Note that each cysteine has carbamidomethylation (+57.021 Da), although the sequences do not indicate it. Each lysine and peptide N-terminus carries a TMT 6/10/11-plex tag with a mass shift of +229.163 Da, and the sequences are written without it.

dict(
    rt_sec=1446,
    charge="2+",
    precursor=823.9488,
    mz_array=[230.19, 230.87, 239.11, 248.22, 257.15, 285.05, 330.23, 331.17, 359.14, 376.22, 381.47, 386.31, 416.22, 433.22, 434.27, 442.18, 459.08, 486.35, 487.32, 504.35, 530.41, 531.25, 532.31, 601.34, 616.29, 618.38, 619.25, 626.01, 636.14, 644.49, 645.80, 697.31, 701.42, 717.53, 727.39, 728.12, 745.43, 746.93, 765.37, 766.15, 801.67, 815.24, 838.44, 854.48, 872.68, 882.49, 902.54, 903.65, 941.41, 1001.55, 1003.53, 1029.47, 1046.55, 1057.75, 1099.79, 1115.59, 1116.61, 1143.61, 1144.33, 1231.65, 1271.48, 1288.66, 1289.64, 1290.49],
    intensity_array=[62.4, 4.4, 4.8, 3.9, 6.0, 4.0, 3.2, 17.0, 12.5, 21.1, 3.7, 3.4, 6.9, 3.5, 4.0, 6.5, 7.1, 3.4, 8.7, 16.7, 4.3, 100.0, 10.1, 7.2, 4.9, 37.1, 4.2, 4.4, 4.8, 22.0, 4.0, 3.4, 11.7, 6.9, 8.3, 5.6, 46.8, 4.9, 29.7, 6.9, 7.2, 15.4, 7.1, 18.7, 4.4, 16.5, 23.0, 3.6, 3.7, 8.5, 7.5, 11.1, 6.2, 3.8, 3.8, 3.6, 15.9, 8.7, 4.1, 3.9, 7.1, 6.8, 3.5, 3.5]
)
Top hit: EGDLTHFNQK
Probability correct: 99%
PTMs: only the fixed ones; Elemental formula: C67[13C]8H117N17[15N]2O22; Calculated mass: 1645.8830 Da; Bonds covered: 9 of 9; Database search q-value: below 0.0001; Source protein: Xanthine dehydrogenase/oxidase (Xdh, Q00519); Protein positions: 952-961; Protein's organism: Mus musculus; Neutral mass: 1645.883 Da
Identified fragments: 331.17 [a1], 359.14 [b1], 376.22 [y1], 416.22 [b2], 486.35 [y2-H2O], 487.32 [y2-NH3], 504.35 [y2], 531.25 [b3], 532.31 [b3 13C], 601.34 [y3-NH3], 618.38 [y3], 619.25 [y3 13C], 644.49 [b4], 727.39 [b5-H2O], 745.43 [b5], 765.37 [y4], 815.24 [prec-H2O^2], 854.48 [a6], 882.49 [b6], 902.54 [y5], 903.65 [y5 13C], 1001.55 [a7], 1003.53 [y6], 1029.47 [b7], 1115.59 [a8], 1116.61 [y7], 1143.61 [b8], 1231.65 [y8], 1288.66 [y9], 1289.64 [y9 13C]

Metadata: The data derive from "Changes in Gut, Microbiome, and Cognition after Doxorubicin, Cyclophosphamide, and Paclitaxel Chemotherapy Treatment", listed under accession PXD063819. Material from Mus musculus was analysed. For digestion, trypsin was used. Run on Orbitrap Eclipse. Fragments were measured at unit resolution, so match them within 0.5 m/z.